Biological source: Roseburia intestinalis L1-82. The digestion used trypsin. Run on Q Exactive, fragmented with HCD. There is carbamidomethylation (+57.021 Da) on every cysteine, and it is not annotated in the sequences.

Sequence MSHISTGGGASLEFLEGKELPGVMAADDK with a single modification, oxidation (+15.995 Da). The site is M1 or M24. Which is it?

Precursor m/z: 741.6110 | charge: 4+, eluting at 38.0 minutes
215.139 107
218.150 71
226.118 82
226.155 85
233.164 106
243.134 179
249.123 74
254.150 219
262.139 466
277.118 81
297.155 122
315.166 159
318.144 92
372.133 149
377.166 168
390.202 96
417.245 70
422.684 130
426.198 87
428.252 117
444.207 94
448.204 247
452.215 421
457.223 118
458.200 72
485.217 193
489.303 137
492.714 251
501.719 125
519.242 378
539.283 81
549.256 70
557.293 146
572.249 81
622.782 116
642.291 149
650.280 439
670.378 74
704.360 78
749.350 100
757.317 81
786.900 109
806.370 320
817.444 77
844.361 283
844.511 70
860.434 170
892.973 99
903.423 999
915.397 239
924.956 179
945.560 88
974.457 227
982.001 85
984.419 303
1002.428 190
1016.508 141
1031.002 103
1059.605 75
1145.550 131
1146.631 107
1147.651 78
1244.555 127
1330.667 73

The ion evidence from y9++ at 452.215, y6 at 650.280 and y9 at 903.423 matches a modified M1 and not a modification on M24. It sits on M1: M(+15.99)SHISTGGGASLEFLEGKELPGVMAADDK.

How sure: 0.99
Fragment matches: LE-CO internal (215.139), LE internal (243.134), EF-CO internal (249.123), PGV internal (254.150), y2 (262.139), EF internal (277.118), EGK-H2O internal (297.155), EGK internal (315.166), b3 (372.133), y3 (377.166), LEF internal (390.202), b9++ (422.684), LEGK internal (428.252), EGKE internal (444.207), y4 (448.204), y9++ (452.215), a4 (457.223), b10++ (458.200), b4 (485.217), b11-H2O++ (492.714), b11++ (501.719), y5 (519.242), b12-H2O++ (549.256), b5 (572.249), b13++ (622.782), y6 (650.280), y7 (749.350), y15++ (786.900), y8 (806.370), b9 (844.361), y16++ (860.434), y9 (903.423), b10 (915.397), y17++ (924.956), b19++ (974.457), b11-H2O (984.419), b11 (1002.428), y10 (1016.508), b20++ (1031.002), y11 (1145.550), b13 (1244.555), y13 (1330.667)